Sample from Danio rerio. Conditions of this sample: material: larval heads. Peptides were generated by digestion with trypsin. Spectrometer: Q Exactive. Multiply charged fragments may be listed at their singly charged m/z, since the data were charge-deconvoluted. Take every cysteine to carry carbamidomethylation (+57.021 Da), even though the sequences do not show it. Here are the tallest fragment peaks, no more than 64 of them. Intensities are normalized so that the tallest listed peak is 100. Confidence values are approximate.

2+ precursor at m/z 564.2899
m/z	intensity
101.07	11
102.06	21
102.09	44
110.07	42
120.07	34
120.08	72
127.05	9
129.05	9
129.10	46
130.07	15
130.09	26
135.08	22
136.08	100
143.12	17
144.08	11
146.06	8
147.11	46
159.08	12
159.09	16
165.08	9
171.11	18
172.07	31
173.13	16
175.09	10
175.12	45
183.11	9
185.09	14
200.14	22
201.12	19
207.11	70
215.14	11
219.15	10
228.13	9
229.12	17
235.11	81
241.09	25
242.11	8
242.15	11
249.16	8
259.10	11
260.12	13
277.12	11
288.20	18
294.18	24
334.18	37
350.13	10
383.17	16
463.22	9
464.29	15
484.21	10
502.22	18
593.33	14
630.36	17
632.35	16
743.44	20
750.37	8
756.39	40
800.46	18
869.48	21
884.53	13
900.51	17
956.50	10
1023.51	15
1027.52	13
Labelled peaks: 147.11 is y(1), 294.18 is y(2), 464.29 is y(4), 593.33 is y(5), 756.39 is y(6), 869.48 is y(7), 172.07 is b(2), 259.10 is b(3), 129.10 is y(1)-H2O, 130.09 is y(1)-NH3, 241.09 is b(3)-H2O, 144.08 is a(2), 350.13 is internal YEG, 463.22 is internal LYEG, 102.06 is imm(E), 120.08 is imm(F), 136.08 is imm(Y)
Candidates, best first:
* NGSLYEGIFK (confident, 99%)
Calculated monoisotopic mass: 1126.5659 Da
Mass error: -0.6 ppm
Explained intensity: 37%
Backbone bonds with an ion: 7 of 9
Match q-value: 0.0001
Protein match: Ataxin 2-like (atxn2l, F1QA42)
Taxon: Danio rerio
Order not shown by the fragments: N1-G2, G7-I8